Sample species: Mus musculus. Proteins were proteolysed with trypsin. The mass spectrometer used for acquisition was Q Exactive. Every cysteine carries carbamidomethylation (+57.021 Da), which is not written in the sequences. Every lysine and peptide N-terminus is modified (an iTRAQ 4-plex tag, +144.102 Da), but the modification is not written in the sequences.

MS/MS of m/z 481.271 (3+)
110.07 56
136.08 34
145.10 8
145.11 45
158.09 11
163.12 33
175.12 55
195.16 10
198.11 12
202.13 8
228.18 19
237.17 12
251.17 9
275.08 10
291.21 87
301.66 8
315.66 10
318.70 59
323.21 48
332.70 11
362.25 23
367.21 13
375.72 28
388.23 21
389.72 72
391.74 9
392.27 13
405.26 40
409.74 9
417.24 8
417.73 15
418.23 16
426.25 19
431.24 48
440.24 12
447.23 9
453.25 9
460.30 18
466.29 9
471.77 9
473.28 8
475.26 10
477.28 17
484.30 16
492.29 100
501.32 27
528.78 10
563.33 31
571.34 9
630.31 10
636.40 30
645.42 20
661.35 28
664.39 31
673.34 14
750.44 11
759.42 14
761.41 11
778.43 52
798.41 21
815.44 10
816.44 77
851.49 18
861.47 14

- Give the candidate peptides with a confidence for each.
  RLSYNTASNK (0.99)

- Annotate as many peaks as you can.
  136.08 imm Y; 145.11 intact tag; 251.17 b(3)++; 291.21 y(1)+; 332.70 b(4)++; 388.23 y(2)-NH3+; 389.72 b(5)++; 405.26 y(2)+; 431.24 b(6)-H2O++; 440.24 b(6)++; 475.26 p-H2O+++; 484.30 b(3)-NH3+; 492.29 y(3)+; 563.33 y(4)+; 636.40 a(4)+; 664.39 b(4)+; 750.44 a(5)+; 761.41 b(5)-NH3+; 778.43 b(5)+; 861.47 b(6)-H2O+

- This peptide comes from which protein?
  Large ribosomal subunit protein eL34 (Rpl34, Q9D1R9), residues 10 to 19.

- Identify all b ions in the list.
  b3, b4, b5 and b6.

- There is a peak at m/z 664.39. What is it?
  m/z 664.39 is due to b(4)+, that is, the first 4 residues (RLSY), charge 1+.

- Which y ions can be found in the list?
  y1, y2, y3 and y4.